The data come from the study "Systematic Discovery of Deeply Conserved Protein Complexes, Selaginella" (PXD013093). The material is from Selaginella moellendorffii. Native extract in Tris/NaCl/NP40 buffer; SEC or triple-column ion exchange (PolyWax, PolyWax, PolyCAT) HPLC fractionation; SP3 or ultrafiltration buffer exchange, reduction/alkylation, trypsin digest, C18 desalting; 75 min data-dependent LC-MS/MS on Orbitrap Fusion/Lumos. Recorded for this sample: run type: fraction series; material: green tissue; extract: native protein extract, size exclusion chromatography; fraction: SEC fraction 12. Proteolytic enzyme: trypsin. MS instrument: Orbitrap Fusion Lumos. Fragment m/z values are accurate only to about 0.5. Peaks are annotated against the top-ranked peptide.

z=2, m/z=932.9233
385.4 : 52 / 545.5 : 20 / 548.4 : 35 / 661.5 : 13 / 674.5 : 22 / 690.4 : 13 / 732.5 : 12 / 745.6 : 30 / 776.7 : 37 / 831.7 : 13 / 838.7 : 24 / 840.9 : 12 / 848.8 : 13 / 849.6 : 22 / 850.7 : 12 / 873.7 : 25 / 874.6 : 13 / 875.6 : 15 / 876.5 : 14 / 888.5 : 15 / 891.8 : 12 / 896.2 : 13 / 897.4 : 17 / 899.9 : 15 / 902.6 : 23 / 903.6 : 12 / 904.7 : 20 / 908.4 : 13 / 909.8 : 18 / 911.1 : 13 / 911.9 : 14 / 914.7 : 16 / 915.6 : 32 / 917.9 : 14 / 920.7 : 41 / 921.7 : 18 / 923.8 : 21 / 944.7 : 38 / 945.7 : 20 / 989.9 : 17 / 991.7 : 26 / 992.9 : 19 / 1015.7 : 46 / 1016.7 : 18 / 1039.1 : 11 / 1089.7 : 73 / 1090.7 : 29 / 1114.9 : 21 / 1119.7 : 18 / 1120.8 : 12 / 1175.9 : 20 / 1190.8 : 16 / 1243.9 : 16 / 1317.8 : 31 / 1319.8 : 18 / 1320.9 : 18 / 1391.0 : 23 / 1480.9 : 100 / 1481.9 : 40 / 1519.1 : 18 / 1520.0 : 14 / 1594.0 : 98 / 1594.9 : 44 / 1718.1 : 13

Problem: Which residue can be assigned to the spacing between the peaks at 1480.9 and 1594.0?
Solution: Taking the difference yields 113.1, in agreement with leucine or isoleucine (L/I), residue mass 113.1.

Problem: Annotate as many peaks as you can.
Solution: y3 +IPR (385.4) | y4 +Y (548.4) | y5 +L (661.5) | y6 +D (776.7) | y7 +V (875.6) | y8 +N (989.9) | y10 +GE (1175.9) | y14++ (838.7) | b5 (690.4) | b9 (1089.7) | b11 +DL (1317.8) | b12 +Y (1480.9) | b13 +I (1594.0) | b9 isotope (1090.7) | b12 isotope (1481.9) | b13 isotope (1594.9)

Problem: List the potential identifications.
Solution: [Acetyl]-M[Oxidation]QNEEGENVDLYIPR
Certainty: very strong

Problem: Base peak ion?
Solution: The m/z 1480.9 peak is b12, meaning the first 12 residues (MQNEEGENVDLY), charge 1+.